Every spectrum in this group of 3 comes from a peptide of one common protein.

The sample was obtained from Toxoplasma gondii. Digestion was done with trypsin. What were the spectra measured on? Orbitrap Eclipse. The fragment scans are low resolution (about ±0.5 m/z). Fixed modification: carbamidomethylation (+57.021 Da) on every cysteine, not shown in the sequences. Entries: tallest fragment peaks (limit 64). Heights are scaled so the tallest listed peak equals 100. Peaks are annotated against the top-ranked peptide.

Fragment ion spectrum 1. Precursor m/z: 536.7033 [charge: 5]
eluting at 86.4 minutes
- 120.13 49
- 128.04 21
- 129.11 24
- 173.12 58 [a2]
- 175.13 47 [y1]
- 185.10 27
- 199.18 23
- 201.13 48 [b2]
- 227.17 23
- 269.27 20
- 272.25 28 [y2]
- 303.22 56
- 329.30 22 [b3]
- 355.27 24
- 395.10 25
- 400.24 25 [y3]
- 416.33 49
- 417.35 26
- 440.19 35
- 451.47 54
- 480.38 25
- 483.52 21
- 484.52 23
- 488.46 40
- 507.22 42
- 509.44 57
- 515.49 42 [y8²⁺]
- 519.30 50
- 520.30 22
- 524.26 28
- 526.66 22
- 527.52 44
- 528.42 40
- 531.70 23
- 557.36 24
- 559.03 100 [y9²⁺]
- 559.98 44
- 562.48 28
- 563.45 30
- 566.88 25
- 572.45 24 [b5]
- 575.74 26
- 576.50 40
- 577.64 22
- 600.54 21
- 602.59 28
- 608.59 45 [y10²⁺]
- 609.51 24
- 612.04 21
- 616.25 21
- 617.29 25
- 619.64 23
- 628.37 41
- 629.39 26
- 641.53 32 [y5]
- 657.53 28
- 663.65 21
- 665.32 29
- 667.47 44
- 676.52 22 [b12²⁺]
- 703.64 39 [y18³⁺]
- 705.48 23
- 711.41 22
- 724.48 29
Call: SIQQDPQAIKELLVSQIM(+15.99)QIKPR 99%

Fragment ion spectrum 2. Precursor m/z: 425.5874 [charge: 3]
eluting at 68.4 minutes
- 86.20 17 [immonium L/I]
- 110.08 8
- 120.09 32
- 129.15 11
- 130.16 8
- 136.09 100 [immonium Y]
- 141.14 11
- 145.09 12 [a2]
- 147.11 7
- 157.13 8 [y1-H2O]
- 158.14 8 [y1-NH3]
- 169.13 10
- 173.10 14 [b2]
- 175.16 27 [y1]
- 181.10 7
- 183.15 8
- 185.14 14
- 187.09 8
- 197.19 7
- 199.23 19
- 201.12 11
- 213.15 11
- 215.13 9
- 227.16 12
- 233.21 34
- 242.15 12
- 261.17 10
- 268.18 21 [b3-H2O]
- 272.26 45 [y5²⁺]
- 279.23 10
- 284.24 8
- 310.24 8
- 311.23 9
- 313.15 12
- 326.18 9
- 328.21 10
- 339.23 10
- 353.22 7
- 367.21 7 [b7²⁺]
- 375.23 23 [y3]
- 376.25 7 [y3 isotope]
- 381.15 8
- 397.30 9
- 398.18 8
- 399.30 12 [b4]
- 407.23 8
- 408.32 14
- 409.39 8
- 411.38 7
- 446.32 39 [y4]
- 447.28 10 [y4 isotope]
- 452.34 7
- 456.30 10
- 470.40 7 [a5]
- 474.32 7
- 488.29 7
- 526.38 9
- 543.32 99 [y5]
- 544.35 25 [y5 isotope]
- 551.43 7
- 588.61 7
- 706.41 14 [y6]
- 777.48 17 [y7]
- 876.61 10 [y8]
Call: ATLLVAYPASIR 99%

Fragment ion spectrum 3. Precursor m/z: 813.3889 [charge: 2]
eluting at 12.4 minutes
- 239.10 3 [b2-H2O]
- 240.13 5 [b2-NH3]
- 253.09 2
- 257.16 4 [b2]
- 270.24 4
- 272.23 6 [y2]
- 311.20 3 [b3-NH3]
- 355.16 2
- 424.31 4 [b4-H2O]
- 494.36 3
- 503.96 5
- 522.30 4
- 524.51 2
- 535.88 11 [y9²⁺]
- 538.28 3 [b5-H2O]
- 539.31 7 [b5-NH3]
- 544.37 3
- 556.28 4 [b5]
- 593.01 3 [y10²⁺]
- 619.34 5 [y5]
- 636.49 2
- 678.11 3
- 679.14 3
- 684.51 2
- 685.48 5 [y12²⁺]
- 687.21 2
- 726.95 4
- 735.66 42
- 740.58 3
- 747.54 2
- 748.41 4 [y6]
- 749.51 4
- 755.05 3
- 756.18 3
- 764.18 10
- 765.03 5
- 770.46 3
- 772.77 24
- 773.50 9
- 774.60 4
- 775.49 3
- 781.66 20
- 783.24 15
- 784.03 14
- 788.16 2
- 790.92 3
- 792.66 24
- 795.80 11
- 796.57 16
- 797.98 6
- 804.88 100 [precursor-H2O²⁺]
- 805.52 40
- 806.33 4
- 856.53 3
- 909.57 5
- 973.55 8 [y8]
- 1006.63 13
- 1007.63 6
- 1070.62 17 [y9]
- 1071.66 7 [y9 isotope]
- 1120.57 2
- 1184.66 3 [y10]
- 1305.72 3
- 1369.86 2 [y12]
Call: QQANNPPKEAEM(+15.99)PR 99%

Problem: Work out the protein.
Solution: Rhoptry neck protein RON3 (RON3, S8EX30).